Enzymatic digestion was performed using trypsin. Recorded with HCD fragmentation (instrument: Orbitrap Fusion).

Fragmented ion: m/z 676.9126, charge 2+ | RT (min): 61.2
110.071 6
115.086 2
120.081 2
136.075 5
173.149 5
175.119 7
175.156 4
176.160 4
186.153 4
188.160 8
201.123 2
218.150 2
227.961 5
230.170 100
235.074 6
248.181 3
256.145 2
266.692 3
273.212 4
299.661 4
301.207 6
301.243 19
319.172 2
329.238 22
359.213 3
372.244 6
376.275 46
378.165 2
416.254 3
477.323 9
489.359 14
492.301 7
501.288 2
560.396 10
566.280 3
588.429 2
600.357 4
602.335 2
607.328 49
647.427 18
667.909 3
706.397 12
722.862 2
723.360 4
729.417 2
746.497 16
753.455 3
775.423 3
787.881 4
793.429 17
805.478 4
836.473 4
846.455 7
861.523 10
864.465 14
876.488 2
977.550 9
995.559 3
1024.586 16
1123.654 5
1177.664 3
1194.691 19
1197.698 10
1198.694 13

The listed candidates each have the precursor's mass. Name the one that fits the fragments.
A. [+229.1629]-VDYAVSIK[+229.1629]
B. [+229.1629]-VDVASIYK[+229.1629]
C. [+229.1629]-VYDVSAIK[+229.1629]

It is C, [+229.1629]-VYDVSAIK[+229.1629].

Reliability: high, 99%
Ion assignments: Y immonium (136.075) | intact tag (230.170) | a1 (301.243) | b1 (329.238) | y1 (376.275) | int YDV (378.165) | y2 (489.359) | b2 (492.301) | y3 (560.396) | b3 (607.328) | y4 (647.427) | prec-18^2 (667.909) | b4 (706.397) | y5 (746.497) | b5-18 (775.423) | b5 (793.429) | a6 (836.473) | b6-18 (846.455) | y6 (861.523) | b6 (864.465) | b7 (977.550) | y7 (1024.586)